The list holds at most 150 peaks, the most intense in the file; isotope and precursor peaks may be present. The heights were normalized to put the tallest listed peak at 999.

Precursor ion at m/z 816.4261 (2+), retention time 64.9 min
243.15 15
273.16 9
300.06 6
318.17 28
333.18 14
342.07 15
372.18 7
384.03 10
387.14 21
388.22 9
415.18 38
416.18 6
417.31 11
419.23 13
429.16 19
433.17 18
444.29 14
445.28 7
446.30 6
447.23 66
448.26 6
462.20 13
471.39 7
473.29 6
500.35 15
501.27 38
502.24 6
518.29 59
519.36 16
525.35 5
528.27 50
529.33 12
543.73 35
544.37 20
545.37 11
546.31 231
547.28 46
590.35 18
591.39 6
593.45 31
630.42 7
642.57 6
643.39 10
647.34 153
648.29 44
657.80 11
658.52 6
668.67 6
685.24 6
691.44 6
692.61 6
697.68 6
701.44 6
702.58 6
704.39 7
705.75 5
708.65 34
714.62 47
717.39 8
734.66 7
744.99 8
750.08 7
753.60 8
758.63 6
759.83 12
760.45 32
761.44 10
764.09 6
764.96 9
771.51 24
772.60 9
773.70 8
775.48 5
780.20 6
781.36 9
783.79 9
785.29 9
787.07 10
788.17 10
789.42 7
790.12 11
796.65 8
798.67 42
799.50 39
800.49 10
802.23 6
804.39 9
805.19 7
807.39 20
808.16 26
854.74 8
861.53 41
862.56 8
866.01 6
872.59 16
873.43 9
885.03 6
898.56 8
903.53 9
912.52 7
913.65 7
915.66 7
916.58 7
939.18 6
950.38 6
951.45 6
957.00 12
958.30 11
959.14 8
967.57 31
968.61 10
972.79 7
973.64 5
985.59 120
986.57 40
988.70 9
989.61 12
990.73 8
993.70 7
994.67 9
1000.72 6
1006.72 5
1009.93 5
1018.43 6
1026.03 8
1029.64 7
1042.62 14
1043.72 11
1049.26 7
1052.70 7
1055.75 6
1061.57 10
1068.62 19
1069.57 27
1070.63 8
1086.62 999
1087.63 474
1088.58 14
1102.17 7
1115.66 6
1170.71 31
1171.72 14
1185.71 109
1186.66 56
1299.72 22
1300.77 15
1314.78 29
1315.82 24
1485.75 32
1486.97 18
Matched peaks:
* 647.34 = y5
* 760.45 = y6 +I
* 861.53 = y7 +T
* 1086.62 = y9 +PQ
* 1185.71 = y10 +V
* 593.45 = y10^2+
* 1314.78 = y11 +E
* 714.62 = y12^2+ +L
* 318.17 = b3 +GFL
* 447.23 = b4 +E
* 546.31 = b5 +V
* 771.51 = b7 +PQ
* 985.59 = b9 +TI
* 1170.71 = b11 +GQ
* 1299.72 = b12 +E
* 1485.75 = b13 +W
* 1069.57 = y9-NH3
* 528.27 = b5-H2O
* 967.57 = b9-H2O
* 518.29 = a5
* 807.39 = precursor-H2O^2+
* 448.26 = b4 13C
* 529.33 = b5-H2O 13C
* 547.28 = b5 13C
* 648.29 = y5 13C
* 761.44 = y6 13C
* 772.60 = b7 13C
* 862.56 = y7 13C
* 968.61 = b9-H2O 13C
* 986.57 = b9 13C
* 1070.63 = y9-NH3 13C
* 1087.63 = y9 13C
* 1171.72 = b11 13C
* 1186.66 = y10 13C
* 1300.77 = b12 13C
* 1315.82 = y11 13C
Proposed sequence: GFLEVPQTIGQEWK
P(correct): 99%
Not ruled out: none in contention
Formula: C76H114N18O22 | Monoisotopic mass: 1630.8355 Da | Mass error: +1.3 ppm | Explained intensity: 71% | Bonds covered: 10 of 13 | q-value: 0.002 | Cleavage: one end was not made by the enzyme | Order not fixed by the main ion series: G1-F2, P6-Q7, G10-Q11

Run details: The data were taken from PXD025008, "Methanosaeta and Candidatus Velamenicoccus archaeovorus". Experimental condition: run type: fraction series; organism: Methanosaeta and Candidatus Velamenicoccus archaeovorus (enrichment culture); material: cells; medium: methanogenic medium with limonene as carbon source; fraction: gel slice 10. Proteolysis: trypsin. The measurements used LTQ Orbitrap Velos as the mass spectrometer and CID for fragmentation. Expect fragment mass errors of up to 0.5 m/z.